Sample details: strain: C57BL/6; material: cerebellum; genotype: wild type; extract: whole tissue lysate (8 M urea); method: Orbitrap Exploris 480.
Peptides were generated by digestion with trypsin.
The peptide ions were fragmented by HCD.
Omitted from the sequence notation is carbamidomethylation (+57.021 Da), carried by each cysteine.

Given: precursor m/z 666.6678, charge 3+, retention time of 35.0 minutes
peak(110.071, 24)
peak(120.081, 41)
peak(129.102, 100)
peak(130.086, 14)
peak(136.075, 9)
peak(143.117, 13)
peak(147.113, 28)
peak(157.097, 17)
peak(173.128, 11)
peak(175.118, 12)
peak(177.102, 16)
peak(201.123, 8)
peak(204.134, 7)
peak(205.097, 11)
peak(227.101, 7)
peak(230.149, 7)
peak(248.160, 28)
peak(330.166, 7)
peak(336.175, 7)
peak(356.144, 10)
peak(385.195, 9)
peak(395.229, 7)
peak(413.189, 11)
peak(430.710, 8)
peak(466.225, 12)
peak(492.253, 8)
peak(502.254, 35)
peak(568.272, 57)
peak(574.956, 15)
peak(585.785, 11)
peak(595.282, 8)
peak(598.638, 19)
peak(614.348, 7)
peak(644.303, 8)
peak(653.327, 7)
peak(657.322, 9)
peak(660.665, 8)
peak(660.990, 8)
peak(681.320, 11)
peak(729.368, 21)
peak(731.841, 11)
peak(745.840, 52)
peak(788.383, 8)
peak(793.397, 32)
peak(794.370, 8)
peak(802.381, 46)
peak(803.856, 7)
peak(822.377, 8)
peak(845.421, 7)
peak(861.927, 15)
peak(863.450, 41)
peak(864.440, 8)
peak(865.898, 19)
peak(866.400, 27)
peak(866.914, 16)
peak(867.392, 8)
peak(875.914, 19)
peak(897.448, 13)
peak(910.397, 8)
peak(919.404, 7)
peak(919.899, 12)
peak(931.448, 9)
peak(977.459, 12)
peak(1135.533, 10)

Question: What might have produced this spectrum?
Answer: GFAHQHSRVDPEELFTK
Probability: 0.99

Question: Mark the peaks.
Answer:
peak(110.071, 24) imm H
peak(120.081, 41) imm F
peak(129.102, 100) y1-H2O
peak(130.086, 14) y1-NH3
peak(136.075, 9) unknown
peak(143.117, 13) unknown
peak(147.113, 28) y1
peak(157.097, 17) unknown
peak(173.128, 11) unknown
peak(175.118, 12) unknown
peak(177.102, 16) a2
peak(201.123, 8) unknown
peak(204.134, 7) unknown
peak(205.097, 11) b2
peak(227.101, 7) internal-PE
peak(230.149, 7) y2-H2O
peak(248.160, 28) y2
peak(330.166, 7) unknown
peak(336.175, 7) unknown
peak(356.144, 10) internal-PEE
peak(385.195, 9) a4
peak(395.229, 7) y3
peak(413.189, 11) b4
peak(430.710, 8) unknown
peak(466.225, 12) unknown
peak(492.253, 8) unknown
peak(502.254, 35) unknown
peak(568.272, 57) b10²⁺
peak(574.956, 15) y14³⁺
peak(585.785, 11) unknown
peak(595.282, 8) unknown
peak(598.638, 19) y15³⁺
peak(614.348, 7) unknown
peak(644.303, 8) unknown
peak(653.327, 7) unknown
peak(657.322, 9) unknown
peak(660.665, 8) parent-H2O³⁺
peak(660.990, 8) parent-NH3³⁺
peak(681.320, 11) b12²⁺
peak(729.368, 21) y12²⁺
peak(731.841, 11) unknown
peak(745.840, 52) b13²⁺
peak(788.383, 8) unknown
peak(793.397, 32) y13²⁺
peak(794.370, 8) unknown
peak(802.381, 46) b14²⁺
peak(803.856, 7) unknown
peak(822.377, 8) unknown
peak(845.421, 7) unknown
peak(861.927, 15) y14²⁺
peak(863.450, 41) y7
peak(864.440, 8) unknown
peak(865.898, 19) unknown
peak(866.400, 27) unknown
peak(866.914, 16) b15-H2O²⁺
peak(867.392, 8) b15-NH3²⁺
peak(875.914, 19) b15²⁺
peak(897.448, 13) y15²⁺
peak(910.397, 8) unknown
peak(919.404, 7) unknown
peak(919.899, 12) unknown
peak(931.448, 9) unknown
peak(977.459, 12) unknown
peak(1135.533, 10) b10